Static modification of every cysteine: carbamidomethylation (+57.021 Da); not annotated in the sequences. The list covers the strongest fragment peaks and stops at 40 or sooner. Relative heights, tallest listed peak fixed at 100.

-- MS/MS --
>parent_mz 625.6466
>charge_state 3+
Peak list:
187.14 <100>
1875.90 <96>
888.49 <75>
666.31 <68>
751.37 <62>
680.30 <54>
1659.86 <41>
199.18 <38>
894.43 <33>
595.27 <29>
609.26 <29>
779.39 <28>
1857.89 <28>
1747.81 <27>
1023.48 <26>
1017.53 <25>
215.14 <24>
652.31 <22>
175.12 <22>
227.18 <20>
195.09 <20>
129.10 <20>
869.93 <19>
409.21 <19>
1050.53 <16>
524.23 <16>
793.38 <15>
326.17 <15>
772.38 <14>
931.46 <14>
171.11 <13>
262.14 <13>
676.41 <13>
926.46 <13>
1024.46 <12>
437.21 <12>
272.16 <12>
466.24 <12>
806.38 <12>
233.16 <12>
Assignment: ASLGHGEVPTFLAADFDK
Reliability: 99%
Molecular formula: C85H127N21O27
Calculated mass: 1873.9210 Da
Precursor error: -1.6 ppm
Intensity explained: 31%
Bonds covered: 11 of 17
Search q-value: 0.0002
Precursor neutral mass: 1873.918 Da
Residues whose order the peaks leave open: A1-L3, G4-H5, G6-E7, P9-T10, D17-K18
Matched peaks: 129.10: y_1-H2O, 262.14: y_2, 272.16: b_3, 326.17: int. EVP, 409.21: y_3, 466.24: b_5, 524.23: y_4, 595.27: y_5, 652.31: b_7, 666.31: y_6, 751.37: b_8, 779.39: y_7, 793.38: y_15-H2O²⁺, 926.46: y_8, 931.46: b_10-H2O

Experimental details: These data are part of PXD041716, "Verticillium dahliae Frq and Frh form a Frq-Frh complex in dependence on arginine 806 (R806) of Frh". The sample was taken from Verticillium dahliae JR2. Enzymatic digestion was performed using trypsin. Instrument = Q Exactive HF. Fragment m/z values are singly charged equivalents where a charge could be assigned, and as recorded otherwise.